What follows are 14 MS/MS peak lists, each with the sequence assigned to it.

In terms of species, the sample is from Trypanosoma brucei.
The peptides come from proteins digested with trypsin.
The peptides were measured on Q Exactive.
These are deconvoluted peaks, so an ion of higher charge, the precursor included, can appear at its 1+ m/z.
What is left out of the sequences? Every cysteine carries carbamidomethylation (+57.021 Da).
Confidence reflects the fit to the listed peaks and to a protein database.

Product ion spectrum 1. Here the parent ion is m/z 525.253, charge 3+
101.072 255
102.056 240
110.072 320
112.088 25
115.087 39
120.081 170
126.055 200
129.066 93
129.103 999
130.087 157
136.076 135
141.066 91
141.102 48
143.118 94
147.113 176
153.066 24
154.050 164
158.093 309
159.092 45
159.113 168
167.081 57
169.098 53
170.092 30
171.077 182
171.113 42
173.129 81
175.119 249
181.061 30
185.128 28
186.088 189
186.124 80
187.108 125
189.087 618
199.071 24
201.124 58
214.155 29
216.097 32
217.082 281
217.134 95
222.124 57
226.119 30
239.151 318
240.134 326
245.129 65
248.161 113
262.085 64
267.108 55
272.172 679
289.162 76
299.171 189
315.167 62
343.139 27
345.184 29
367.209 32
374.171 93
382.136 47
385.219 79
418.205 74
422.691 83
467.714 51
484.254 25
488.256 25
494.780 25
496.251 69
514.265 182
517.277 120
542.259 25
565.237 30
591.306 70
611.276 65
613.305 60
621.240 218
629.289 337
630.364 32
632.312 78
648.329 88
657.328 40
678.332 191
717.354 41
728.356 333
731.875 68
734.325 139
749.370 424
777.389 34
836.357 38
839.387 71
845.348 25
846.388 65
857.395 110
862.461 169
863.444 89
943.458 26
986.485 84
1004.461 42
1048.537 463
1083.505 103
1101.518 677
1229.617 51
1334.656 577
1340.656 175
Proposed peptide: SEQKPFEVDEHTK (99%)
Elemental formula: C68H104N18O25
What each peak is: 147.113 y(1), 248.161 y(2), 385.219 y(3), 514.265 y(4), 629.289 y(5), 728.356 y(6), 857.395 y(7), 1004.461 y(8), 1101.518 y(9), 1229.617 y(10), 217.082 b(2), 717.354 b(6), 846.388 b(7), 129.103 y(1)-H2O, 130.087 y(1)-NH3, 367.209 y(3)-H2O, 496.251 y(4)-H2O, 611.276 y(5)-H2O, 839.387 y(7)-H2O, 1083.505 y(9)-H2O, 542.259 y(9)-H2O(2+), 1340.656 y(11)-NH3, 199.071 b(2)-H2O, 189.087 a(2), 374.171 int(PFE), 382.136 int(DEH), 101.072 immonium Q, 102.056 immonium E, 110.072 immonium H, 120.081 immonium F

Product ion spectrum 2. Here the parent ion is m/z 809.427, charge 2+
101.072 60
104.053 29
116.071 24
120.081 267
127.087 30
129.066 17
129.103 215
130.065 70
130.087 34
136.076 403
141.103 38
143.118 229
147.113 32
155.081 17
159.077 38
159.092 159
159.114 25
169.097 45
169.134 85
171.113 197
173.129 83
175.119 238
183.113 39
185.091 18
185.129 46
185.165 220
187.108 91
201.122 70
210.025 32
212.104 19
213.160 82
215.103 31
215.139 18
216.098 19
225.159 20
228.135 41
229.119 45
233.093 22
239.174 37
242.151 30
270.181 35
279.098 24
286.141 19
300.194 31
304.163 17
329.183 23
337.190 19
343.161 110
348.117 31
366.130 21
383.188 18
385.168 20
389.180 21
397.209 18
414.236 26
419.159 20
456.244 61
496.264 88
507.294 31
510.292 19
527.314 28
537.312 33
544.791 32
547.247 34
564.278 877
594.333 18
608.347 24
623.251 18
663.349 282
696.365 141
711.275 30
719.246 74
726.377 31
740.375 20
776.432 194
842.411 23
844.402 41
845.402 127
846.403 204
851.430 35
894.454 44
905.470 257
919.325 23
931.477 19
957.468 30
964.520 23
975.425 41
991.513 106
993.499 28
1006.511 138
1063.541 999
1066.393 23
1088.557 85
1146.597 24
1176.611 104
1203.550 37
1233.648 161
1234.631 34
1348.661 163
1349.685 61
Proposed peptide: GLVDGLGTEIVPYER (99%)
Elemental formula: C72H116N18O24
What each peak is: 175.119 y(1), 304.163 y(2), 564.278 y(4), 663.349 y(5), 776.432 y(6), 905.470 y(7), 1006.511 y(8), 1063.541 y(9), 1176.611 y(10), 1233.648 y(11), 1348.661 y(12), 171.113 b(2), 270.181 b(3), 842.411 b(9), 547.247 y(4)-NH3, 537.312 b(6)-H2O, 594.333 b(7)-H2O, 143.118 a(2), 159.077 int(GT), 185.165 int(LV-CO), 187.108 int(VD-CO), 213.160 int(LV), 215.103 int(VD), 228.135 int(GLG), 286.141 int(DGL), 329.183 int(GLGT), 343.161 int(DGLG), 136.076 immonium Y

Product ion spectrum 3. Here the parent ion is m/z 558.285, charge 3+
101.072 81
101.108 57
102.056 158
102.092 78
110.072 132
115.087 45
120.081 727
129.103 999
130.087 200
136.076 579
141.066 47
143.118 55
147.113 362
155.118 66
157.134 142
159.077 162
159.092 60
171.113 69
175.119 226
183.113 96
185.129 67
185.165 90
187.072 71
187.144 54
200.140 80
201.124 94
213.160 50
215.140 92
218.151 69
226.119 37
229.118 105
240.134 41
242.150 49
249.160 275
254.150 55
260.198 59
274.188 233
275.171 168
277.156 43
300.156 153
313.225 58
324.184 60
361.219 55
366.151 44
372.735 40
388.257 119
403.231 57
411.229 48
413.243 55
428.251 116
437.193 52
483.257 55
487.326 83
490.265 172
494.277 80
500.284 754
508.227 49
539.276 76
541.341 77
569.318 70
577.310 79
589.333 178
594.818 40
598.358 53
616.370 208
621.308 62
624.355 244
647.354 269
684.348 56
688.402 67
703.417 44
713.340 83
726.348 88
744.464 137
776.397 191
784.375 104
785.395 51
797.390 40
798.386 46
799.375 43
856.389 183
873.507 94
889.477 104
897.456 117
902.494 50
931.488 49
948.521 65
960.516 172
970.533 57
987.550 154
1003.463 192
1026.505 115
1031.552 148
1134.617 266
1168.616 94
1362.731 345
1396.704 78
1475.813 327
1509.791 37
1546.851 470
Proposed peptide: YINNHAALEFPEVR (99%)
Elemental formula: C76H113N21O22
What each peak is: 175.119 y(1), 274.188 y(2), 403.231 y(3), 500.284 y(4), 647.354 y(5), 324.184 y(5)(2+), 776.397 y(6), 889.477 y(7), 960.516 y(8), 1031.552 y(9), 1168.616 y(10), 1396.704 y(12), 1509.791 y(13), 277.156 b(2), 713.340 b(6), 784.375 b(7), 897.456 b(8), 1026.505 b(9), 483.257 y(4)-NH3, 249.160 a(2), 366.151 int(NNH), 437.193 int(NNHA), 102.056 immonium E, 110.072 immonium H, 120.081 immonium F, 136.076 immonium Y

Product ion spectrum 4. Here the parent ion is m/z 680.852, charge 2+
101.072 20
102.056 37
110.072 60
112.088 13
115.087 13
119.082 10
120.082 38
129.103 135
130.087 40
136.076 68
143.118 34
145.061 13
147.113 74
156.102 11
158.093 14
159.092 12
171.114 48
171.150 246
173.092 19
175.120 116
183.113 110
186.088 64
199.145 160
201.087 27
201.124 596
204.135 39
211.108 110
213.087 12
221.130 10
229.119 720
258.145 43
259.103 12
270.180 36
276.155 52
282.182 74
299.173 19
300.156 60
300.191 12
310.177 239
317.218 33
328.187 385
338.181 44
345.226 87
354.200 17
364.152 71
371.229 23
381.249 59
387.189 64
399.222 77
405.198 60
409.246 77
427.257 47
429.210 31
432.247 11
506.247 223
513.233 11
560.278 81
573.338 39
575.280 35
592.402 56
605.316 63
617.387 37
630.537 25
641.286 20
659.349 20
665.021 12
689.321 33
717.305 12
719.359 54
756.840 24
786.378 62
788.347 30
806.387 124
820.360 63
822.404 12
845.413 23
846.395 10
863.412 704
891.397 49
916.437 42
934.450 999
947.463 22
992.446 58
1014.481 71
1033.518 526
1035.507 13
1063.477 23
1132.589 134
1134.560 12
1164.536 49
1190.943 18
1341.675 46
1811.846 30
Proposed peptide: EVVVAGSNVTEEK (99%)
Elemental formula: C57H97N15O23
What each peak is: 147.113 y(1), 276.155 y(2), 405.198 y(3), 506.247 y(4), 605.316 y(5), 719.359 y(6), 806.387 y(7), 863.412 y(8), 934.450 y(9), 1033.518 y(10), 1132.589 y(11), 229.119 b(2), 328.187 b(3), 427.257 b(4), 129.103 y(1)-H2O, 130.087 y(1)-NH3, 258.145 y(2)-H2O, 387.189 y(3)-H2O, 916.437 y(9)-H2O, 211.108 b(2)-H2O, 310.177 b(3)-H2O, 409.246 b(4)-H2O, 102.056 a(1), 201.124 a(2), 300.191 a(3), 143.118 int(VA-CO), 145.061 int(GS), 171.114 int(VA), 171.150 int(VV-CO), 199.145 int(VV), 259.103 int(GSN), 270.180 int(VVA)

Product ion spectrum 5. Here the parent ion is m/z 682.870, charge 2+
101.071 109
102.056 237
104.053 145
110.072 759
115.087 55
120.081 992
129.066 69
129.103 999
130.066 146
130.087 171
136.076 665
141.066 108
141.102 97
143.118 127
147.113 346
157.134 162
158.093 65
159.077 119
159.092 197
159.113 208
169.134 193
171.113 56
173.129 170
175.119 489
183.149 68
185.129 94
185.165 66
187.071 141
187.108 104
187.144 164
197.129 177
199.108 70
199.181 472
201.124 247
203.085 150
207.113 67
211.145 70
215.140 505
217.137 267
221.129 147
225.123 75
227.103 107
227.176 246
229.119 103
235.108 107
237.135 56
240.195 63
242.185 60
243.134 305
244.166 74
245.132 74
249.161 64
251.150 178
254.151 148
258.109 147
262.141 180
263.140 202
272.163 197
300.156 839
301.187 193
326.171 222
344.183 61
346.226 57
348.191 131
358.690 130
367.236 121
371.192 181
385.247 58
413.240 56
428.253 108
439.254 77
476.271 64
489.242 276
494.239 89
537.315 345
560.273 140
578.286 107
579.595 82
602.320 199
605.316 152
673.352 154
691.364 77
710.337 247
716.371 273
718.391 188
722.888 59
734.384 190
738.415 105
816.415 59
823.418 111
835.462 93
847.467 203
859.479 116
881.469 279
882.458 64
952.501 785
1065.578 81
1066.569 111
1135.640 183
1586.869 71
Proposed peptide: ADLIAYLETLKD (99%)
Elemental formula: C62H101N13O21
What each peak is: 262.141 y(2), 476.271 y(4), 605.316 y(5), 718.391 y(6), 881.469 y(7), 952.501 y(8), 1065.578 y(9), 187.071 b(2), 300.156 b(3), 413.240 b(4), 159.077 a(2), 272.163 a(3), 385.247 a(4), 102.056 immonium E, 136.076 immonium Y

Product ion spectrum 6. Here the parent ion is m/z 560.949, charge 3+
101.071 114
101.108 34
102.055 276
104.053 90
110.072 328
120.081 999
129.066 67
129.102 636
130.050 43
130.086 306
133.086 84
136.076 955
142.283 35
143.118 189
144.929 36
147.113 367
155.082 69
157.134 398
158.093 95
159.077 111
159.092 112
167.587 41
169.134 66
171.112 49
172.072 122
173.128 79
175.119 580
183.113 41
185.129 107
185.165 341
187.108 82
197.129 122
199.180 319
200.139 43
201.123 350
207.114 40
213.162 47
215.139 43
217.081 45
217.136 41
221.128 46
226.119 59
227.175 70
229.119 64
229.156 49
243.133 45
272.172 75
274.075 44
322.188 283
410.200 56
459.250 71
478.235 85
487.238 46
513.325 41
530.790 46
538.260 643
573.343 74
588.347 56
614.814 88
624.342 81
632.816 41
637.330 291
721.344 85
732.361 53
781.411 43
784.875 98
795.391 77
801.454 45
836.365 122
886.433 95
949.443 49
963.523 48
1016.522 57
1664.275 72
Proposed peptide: LQRPEFDSAVSEFR (99%)
Elemental formula: C74H113N21O24
What each peak is: 175.119 y(1), 322.188 y(2), 226.119 y(3)(2+), 538.260 y(4), 637.330 y(5), 795.391 y(7), 624.342 b(5), 886.433 b(7), 487.238 b(8)(2+), 158.093 y(1)-NH3, 478.235 b(8)-H2O(2+), 101.071 immonium Q, 102.055 immonium E, 120.081 immonium F

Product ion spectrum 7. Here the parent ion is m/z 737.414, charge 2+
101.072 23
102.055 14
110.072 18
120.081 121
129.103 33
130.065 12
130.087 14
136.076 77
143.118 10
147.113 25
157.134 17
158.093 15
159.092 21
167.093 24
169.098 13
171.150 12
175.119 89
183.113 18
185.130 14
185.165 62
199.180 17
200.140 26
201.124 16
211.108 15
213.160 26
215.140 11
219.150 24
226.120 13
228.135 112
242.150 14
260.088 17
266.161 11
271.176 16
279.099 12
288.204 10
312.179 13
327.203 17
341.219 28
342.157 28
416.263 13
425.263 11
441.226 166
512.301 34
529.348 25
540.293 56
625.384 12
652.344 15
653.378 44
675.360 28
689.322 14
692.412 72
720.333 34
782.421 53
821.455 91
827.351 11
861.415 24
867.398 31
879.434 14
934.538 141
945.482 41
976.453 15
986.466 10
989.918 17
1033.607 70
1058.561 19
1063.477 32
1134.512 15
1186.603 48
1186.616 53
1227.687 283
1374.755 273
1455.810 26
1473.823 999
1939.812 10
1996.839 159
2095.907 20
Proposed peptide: QLRVVM(+15.99)SEVAGLR (90%)
Elemental formula: C62H112N20O19S
What each peak is: 175.119 y(1), 288.204 y(2), 416.263 y(4), 242.150 b(2), 1058.561 b(9), 1186.616 b(11), 158.093 y(1)-NH3, 271.176 y(2)-NH3, 861.415 y(8)-NH3, 101.072 a(1), 1473.823 p, 102.055 immonium E

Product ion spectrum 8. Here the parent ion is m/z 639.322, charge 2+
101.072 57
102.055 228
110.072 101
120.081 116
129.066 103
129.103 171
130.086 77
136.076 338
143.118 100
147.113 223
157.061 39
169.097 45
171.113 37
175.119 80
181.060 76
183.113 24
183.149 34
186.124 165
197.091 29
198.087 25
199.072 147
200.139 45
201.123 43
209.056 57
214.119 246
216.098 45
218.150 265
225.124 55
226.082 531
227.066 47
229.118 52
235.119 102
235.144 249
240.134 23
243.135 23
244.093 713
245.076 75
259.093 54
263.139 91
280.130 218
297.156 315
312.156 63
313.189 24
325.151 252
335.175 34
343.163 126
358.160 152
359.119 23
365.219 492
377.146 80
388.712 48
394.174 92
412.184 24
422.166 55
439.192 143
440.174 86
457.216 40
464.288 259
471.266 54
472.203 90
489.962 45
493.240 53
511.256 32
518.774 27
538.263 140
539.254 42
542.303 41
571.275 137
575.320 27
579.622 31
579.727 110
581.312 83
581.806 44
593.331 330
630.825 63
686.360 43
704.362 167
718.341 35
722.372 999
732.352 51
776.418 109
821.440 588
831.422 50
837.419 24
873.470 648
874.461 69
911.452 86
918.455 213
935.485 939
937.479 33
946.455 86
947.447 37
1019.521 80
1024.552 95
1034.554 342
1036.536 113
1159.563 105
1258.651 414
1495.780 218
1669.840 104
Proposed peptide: ENVNVEEVFAK (99%)
Elemental formula: C56H88N14O20
What each peak is: 147.113 y(1), 218.150 y(2), 365.219 y(3), 464.288 y(4), 593.331 y(5), 722.372 y(6), 821.440 y(7), 935.485 y(8), 1034.554 y(9), 244.093 b(2), 343.163 b(3), 129.103 y(1)-H2O, 130.086 y(1)-NH3, 200.139 y(2)-H2O, 201.123 y(2)-NH3, 575.320 y(5)-H2O, 704.362 y(6)-H2O, 918.455 y(8)-NH3, 226.082 b(2)-H2O, 227.066 b(2)-NH3, 325.151 b(3)-H2O, 439.192 b(4)-H2O, 440.174 b(4)-NH3, 538.263 b(5)-H2O, 102.055 a(1), 216.098 a(2), 186.124 int(NV-CO), 214.119 int(NV), 229.118 int(VE), 259.093 int(EE), 313.189 int(VNV), 358.160 int(VEE), 472.203 int(NVEE), 120.081 immonium F

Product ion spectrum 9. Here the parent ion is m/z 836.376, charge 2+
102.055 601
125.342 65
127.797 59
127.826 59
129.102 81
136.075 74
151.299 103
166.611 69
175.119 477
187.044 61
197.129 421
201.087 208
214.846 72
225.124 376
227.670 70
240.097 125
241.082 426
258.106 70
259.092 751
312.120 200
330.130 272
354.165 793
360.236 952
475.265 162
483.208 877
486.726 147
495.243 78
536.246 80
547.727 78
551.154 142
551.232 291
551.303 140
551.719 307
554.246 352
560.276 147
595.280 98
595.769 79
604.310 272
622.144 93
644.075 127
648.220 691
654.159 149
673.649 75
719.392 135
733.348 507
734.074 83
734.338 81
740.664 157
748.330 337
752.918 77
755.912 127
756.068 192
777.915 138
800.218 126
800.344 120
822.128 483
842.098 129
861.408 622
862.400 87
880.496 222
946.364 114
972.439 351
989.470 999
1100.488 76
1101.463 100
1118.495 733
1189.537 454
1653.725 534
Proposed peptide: (-17.03)-QLEEAEQQEEDGKR (99%)
Elemental formula: C67H106N20O30
What each peak is: 175.119 y(1), 360.236 y(3), 475.265 y(4), 604.310 y(5), 733.348 y(6), 861.408 y(7), 989.470 y(8), 495.243 y(8)(2+), 1118.495 y(9), 1189.537 y(10), 595.280 y(10)(2+), 225.124 b(2), 354.165 b(3), 483.208 b(4), 554.246 b(5), 972.439 y(8)-NH3, 486.726 y(8)-NH3(2+), 1100.488 y(9)-H2O, 1101.463 y(9)-NH3, 536.246 b(5)-H2O, 197.129 a(2), 201.087 int(EA), 241.082 int(EE-H2O), 259.092 int(EE), 312.120 int(EEA-H2O), 330.130 int(EEA), 102.055 immonium E

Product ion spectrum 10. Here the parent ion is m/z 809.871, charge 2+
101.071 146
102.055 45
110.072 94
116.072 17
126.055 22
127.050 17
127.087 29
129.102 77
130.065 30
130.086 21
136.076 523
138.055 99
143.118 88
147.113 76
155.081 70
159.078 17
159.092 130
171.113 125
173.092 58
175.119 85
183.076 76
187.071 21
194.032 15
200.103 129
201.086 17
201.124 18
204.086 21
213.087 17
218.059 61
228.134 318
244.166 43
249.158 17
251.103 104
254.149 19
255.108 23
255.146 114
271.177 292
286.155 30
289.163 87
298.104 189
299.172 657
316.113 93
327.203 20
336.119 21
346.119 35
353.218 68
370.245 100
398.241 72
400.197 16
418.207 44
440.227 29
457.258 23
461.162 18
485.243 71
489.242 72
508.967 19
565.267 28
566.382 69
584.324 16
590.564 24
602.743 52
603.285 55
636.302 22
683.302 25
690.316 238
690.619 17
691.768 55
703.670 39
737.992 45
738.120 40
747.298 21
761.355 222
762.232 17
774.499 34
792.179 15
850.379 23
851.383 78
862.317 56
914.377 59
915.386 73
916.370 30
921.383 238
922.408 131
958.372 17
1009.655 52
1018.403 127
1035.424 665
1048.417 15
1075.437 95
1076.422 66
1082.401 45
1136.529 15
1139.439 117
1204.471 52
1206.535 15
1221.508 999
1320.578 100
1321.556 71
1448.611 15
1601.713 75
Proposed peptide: VAGAVWNCASNAENR (99%)
Elemental formula: C66H103N23O23S
What each peak is: 175.119 y(1), 289.163 y(2), 418.207 y(3), 489.242 y(4), 603.285 y(5), 690.316 y(6), 761.355 y(7), 921.383 y(8), 1035.424 y(9), 1221.508 y(10), 1320.578 y(11), 171.113 b(2), 228.134 b(3), 299.172 b(4), 398.241 b(5), 584.324 b(6), 400.197 y(3)-H2O, 1018.403 y(9)-NH3, 1204.471 y(10)-NH3, 602.743 y(10)-NH3(2+), 143.118 a(2), 271.177 a(4), 370.245 a(5), 159.078 int(AS), 173.092 int(AE-CO), 183.076 int(AE-H2O), 200.103 int(AGA), 201.086 int(AE), 286.155 int(VW), 346.119 int(NCA), 461.162 int(WNC), 102.055 immonium E, 159.092 immonium W

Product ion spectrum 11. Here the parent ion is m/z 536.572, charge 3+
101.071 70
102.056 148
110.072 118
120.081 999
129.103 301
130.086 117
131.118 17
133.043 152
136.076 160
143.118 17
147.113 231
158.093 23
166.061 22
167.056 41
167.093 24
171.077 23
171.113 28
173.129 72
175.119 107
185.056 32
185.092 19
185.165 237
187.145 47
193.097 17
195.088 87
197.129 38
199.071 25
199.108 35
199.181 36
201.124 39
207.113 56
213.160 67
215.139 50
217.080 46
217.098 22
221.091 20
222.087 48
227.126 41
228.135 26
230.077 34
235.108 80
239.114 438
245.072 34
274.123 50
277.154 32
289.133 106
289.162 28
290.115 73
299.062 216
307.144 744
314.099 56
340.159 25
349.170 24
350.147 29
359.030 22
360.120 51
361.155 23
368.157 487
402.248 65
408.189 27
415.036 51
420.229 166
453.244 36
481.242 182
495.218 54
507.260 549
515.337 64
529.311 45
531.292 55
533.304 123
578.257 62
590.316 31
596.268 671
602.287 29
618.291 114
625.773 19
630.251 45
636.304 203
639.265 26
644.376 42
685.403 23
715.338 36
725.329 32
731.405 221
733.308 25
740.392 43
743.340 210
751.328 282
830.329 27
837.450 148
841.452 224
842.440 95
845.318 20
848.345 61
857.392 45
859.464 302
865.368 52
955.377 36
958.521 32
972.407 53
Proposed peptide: THEIDFNDESICK (99%)
Elemental formula: C67H102N18O26S
What each peak is: 147.113 y(1), 307.144 y(2), 420.229 y(3), 507.260 y(4), 636.304 y(5), 751.328 y(6), 865.368 y(7), 239.114 b(2), 368.157 b(3), 481.242 b(4), 596.268 b(5), 743.340 b(6), 972.407 b(8), 129.103 y(1)-H2O, 130.086 y(1)-NH3, 289.133 y(2)-H2O, 290.115 y(2)-NH3, 618.291 y(5)-H2O, 848.345 y(7)-NH3, 350.147 b(3)-H2O, 578.257 b(5)-H2O, 725.329 b(6)-H2O, 955.377 b(8)-NH3, 340.159 a(3), 453.244 a(4), 715.338 a(6), 173.129 int(SI-CO), 199.071 int(ES-H2O), 201.124 int(SI), 217.080 int(ES), 230.077 int(ND), 274.123 int(IC), 361.155 int(SIC), 495.218 int(HEID), 102.056 immonium E, 110.072 immonium H, 120.081 immonium F, 133.043 immonium C(cam)

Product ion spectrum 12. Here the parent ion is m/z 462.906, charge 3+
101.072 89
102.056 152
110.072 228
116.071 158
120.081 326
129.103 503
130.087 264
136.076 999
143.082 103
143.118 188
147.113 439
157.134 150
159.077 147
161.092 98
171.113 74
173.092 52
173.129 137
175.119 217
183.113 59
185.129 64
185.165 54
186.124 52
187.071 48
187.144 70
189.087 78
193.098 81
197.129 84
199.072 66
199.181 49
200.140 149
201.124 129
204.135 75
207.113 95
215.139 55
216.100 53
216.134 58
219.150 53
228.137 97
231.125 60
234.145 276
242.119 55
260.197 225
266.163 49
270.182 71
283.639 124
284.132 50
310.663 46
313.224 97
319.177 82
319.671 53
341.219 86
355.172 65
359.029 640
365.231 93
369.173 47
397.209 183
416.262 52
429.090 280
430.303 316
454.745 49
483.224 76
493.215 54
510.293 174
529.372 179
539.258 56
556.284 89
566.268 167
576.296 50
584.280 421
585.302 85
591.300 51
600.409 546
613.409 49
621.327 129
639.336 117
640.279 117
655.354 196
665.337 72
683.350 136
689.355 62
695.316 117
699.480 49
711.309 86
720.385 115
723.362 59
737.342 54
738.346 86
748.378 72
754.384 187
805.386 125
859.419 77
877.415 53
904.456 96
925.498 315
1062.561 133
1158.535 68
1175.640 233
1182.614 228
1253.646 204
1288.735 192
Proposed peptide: KHVYGYELYSK (99%)
Elemental formula: C66H95N15O18
What each peak is: 147.113 y(1), 234.145 y(2), 397.209 y(3), 510.293 y(4), 639.336 y(5), 859.419 y(7), 266.163 b(2), 365.231 b(3), 748.378 b(6), 877.415 b(7), 129.103 y(1)-H2O, 130.087 y(1)-NH3, 216.134 y(2)-H2O, 621.327 y(5)-H2O, 720.385 a(6), 483.224 int(VYGY), 102.056 immonium E, 110.072 immonium H, 136.076 immonium Y

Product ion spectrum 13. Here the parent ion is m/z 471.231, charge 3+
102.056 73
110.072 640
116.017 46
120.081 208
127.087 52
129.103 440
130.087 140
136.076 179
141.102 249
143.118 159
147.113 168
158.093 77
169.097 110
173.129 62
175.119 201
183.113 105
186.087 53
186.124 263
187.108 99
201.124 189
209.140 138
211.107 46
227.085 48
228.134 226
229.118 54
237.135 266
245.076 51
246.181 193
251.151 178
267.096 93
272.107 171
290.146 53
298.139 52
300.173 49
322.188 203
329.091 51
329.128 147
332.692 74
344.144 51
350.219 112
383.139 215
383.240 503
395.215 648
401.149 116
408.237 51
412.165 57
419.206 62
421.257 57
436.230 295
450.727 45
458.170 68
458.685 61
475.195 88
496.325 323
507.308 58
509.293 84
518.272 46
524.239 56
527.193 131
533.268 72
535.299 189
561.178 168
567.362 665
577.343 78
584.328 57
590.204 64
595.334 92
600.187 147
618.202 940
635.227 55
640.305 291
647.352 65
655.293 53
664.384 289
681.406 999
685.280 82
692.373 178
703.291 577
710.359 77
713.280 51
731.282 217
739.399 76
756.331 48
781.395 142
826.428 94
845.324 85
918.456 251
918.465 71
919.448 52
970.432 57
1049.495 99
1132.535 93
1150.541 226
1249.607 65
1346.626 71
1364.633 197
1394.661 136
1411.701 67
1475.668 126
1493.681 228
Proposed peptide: GIGIREDFFDDK (90%)
Elemental formula: C63H94N16O21
What each peak is: 147.113 y(1), 524.239 y(4), 228.134 b(3), 518.272 b(9)(2+), 1150.541 b(10), 129.103 y(1)-H2O, 130.087 y(1)-NH3, 1132.535 b(10)-H2O, 143.118 a(2), 102.056 immonium E, 120.081 immonium F

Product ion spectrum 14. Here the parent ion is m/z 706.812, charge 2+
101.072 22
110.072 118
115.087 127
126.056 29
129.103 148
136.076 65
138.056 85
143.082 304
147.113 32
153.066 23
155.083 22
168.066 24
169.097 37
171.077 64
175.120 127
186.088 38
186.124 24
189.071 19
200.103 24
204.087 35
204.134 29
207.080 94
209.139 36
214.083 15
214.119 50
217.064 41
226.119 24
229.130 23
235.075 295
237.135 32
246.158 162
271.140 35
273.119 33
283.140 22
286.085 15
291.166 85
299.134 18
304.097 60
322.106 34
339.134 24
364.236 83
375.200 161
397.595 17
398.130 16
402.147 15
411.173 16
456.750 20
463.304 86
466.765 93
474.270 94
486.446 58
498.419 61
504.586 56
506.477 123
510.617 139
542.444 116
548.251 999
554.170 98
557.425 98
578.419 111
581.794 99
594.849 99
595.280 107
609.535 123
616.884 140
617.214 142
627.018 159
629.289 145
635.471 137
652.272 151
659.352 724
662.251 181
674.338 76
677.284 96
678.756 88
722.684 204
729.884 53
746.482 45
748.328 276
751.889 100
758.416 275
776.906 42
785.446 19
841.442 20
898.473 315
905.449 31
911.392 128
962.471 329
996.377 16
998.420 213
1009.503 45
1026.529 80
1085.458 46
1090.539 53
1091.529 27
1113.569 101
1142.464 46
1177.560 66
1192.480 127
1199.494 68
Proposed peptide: AAAGGSSYAEPCSGK (99%)
Elemental formula: C57H89N17O23S
What each peak is: 147.113 y(1), 204.134 y(2), 291.166 y(3), 548.251 y(5), 677.284 y(6), 748.328 y(7), 911.392 y(8), 998.420 y(9), 1085.458 y(10), 1142.464 y(11), 1199.494 y(12), 143.082 b(2), 214.119 b(3), 271.140 b(4), 129.103 y(1)-H2O, 115.087 a(2), 186.124 a(3), 186.088 int(AGG), 200.103 int(AAG), 273.119 int(AGGS), 402.147 int(PCSG), 136.076 immonium Y